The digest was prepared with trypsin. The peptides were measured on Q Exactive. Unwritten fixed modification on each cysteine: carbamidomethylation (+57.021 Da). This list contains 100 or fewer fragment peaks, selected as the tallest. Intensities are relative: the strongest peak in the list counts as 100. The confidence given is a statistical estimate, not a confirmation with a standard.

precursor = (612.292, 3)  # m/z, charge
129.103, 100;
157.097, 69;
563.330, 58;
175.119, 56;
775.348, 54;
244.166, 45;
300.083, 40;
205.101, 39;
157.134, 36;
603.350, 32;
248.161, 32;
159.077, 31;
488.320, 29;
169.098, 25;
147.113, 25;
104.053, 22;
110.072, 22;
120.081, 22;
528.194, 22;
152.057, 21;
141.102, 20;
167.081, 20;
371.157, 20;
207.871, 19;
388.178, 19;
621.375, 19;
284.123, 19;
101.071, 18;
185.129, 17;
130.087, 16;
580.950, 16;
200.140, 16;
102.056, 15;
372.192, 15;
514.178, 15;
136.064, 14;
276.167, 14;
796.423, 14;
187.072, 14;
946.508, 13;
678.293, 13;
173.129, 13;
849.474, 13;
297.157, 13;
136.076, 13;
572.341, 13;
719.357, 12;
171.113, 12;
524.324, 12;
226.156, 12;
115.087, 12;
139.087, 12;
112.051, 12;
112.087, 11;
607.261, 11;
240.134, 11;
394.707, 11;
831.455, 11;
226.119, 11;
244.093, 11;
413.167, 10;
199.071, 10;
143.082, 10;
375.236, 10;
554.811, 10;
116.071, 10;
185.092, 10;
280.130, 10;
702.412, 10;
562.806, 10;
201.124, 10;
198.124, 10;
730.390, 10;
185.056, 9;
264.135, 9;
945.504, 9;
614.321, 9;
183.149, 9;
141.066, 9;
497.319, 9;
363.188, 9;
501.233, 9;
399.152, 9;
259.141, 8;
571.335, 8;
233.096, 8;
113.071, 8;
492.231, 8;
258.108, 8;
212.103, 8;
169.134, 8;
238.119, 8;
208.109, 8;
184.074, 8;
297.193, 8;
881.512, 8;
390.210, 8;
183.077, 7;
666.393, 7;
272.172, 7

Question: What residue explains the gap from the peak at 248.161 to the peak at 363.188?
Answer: The spacing comes out at 115.027. That corresponds to aspartate (D), residue mass 115.027.

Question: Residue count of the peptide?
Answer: Its length is 17 residues.

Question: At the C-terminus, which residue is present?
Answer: Residue: lysine (K).

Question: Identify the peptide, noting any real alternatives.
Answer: AIAKAS[Phospho]PPMLPADEDTK
Estimated confidence: very high, 99%
Next best: none in contention

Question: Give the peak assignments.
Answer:
147.113 y1+
248.161 y2+
363.188 y3+
492.231 y4+
607.261 y5+
678.293 y6+
775.348 y7+
388.178 y7++
185.129 b2+
719.357 b7+
129.103 y1-H2O+
130.087 y1-NH3+
116.071 y2-NH3++
501.233 y9-H2O++
524.324 b6-H3PO4+
621.375 b7-H3PO4+
849.474 b9-H3PO4+
157.134 a2+
102.056 imm. E
104.053 imm. M

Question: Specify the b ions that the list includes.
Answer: b2 and b7.